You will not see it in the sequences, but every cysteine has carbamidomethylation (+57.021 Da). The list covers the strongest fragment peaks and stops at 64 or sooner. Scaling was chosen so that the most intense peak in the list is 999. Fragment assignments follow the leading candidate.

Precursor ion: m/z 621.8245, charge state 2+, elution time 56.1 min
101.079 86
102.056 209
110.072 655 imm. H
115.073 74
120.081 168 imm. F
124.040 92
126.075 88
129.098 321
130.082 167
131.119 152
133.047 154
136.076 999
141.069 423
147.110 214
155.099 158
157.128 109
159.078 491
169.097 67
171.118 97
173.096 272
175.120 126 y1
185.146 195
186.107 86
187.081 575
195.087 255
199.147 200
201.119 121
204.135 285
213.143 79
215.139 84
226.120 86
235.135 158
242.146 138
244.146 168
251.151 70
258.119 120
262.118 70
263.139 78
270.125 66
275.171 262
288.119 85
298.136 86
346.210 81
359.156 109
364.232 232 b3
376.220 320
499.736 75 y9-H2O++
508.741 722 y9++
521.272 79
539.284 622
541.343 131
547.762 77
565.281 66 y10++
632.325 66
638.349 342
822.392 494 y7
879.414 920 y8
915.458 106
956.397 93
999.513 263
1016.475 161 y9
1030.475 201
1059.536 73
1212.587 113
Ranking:
#1 ILHGPTFAACR 0.99
Chemical formula: C55H87N17O14S | Theoretical neutral mass: 1241.6339 Da | Explained intensity: 26% | Bonds covered: 5 of 10

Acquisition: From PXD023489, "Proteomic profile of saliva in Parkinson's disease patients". Sampled organism(s): Homo sapiens. Sample details: material: saliva. Digestion enzyme: trypsin. Acquisition instrument: Q Exactive.